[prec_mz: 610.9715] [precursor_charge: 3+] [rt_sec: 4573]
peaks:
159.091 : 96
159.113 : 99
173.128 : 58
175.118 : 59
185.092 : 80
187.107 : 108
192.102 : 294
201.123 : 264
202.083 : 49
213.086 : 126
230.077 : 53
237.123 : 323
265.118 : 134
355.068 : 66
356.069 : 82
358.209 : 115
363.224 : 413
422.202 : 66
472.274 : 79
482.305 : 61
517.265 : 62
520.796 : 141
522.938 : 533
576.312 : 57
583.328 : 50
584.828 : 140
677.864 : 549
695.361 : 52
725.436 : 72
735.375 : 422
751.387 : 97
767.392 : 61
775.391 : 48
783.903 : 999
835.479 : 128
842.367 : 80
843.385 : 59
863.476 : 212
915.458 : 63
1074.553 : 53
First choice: YTPDWQSLDSRPLPR
Est. probability: 0.99
Runners-up: none close
Monoisotopic mass: 1829.9060 Da; Precursor error: -7.3 ppm; Intensity explained: 70%; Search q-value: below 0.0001; Protein: Alpha-L-fucosidase (Fuca1, G3HMV7); Protein's organism: Cricetulus griseus; Neutral mass: 1829.893 Da; Stretches of unproven order: Y1-T2, S7-D9, S10-R11, P12-P14
Interpreted peaks:
  783.903 y13++
  677.864 y11++
  522.938 y13+++
  735.375 y12++
  363.224 y6++
  237.123 a2
  201.123 SL internal
  520.796 y9++
  584.828 y10++
  265.118 b2
  213.086 PD internal
  159.091 imm(W)
  185.092 PD-CO internal
  725.436 y6
  482.305 y4
  175.118 y1
  173.128 SL-CO internal
  576.312 y10-NH3++
  775.391 y13-NH3++

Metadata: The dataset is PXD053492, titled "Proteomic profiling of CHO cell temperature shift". Sampled organism(s): Cricetulus griseus. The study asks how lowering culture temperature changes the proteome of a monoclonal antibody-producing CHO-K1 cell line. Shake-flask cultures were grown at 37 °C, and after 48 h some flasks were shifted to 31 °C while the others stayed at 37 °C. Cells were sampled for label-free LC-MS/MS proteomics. For digestion, trypsin was used. Fragmentation: HCD; instrument: Orbitrap Eclipse.